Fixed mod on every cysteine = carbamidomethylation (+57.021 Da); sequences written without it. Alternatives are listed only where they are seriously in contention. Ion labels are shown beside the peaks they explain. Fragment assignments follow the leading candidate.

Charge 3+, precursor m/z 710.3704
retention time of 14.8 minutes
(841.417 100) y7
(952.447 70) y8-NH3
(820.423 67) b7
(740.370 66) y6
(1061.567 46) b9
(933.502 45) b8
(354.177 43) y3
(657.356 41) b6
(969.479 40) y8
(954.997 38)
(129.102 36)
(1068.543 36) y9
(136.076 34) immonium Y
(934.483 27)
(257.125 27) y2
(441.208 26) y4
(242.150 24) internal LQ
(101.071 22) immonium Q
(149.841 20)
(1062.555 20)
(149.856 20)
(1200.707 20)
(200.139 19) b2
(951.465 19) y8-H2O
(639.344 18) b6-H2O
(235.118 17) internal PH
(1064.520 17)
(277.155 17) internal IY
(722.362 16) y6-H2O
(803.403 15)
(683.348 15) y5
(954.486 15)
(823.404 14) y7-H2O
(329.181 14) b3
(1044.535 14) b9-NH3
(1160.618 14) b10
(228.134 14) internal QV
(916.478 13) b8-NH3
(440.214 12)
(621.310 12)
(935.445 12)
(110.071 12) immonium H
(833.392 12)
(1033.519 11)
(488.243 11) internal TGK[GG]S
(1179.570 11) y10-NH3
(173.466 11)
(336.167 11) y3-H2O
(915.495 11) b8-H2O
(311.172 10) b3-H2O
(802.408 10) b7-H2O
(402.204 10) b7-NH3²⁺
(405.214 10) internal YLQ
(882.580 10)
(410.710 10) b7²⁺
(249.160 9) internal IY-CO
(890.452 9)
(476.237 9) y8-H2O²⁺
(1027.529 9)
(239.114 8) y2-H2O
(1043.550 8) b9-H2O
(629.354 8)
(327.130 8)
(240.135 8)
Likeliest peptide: AKENTIYLQVQTGK[GG]SPHT - 0.99
PTMs: a diglycine remnant of ubiquitin on K14; Matched intensity: 75%; Cleavages seen: 13 of 17; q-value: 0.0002; Organism: Mus musculus; Measured neutral mass: 2128.089 Da; Order taken from the database: A1-K2, N4-I6, H17-T18

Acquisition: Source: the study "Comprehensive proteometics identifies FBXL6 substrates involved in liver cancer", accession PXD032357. The material is from Mus musculus. Sample conditions: material: liver tissue; health: tumour-adjacent tissue. Cleaved with trypsin. Acquisition details: instrument Orbitrap Fusion, fragmentation HCD.